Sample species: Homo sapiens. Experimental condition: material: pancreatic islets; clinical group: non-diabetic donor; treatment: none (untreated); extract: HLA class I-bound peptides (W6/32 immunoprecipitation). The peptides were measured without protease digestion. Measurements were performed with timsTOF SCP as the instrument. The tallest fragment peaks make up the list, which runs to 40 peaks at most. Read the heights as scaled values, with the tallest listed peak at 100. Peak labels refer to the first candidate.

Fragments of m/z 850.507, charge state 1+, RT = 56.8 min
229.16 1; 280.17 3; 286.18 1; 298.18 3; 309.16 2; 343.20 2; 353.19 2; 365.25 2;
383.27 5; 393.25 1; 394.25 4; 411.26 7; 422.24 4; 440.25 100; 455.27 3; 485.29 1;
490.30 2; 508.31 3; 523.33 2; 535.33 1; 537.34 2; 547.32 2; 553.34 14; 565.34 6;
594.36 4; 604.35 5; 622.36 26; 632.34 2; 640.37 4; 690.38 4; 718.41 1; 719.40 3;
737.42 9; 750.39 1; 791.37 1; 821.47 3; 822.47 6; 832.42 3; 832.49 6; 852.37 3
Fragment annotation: 229.16 y2+ | 286.18 y3+ | 298.18 b3+ | 309.16 int. PGGP | 343.20 y4+ | 383.27 a4+ | 393.25 b4-H2O+ | 411.26 b4+ | 440.25 y5+ | 490.30 b5-H2O+ | 508.31 b5+ | 537.34 a6+ | 547.32 b6-H2O+ | 553.34 y6+ | 565.34 b6+ | 594.36 a7+ | 604.35 b7-H2O+ | 622.36 b7+ | 640.37 y7+ | 719.40 b8+ | 737.42 y8+ | 832.49 parent-H2O+
Ranked matches:
  LPSLPGGPL (0.99)
Modified residues: none
Formula: C40H67N9O11
Theoretical neutral mass: 849.4960 Da
Explained intensity: 82%
Taxon: Homo sapiens
Observed mass: 849.500 Da
Order not shown by the fragments: none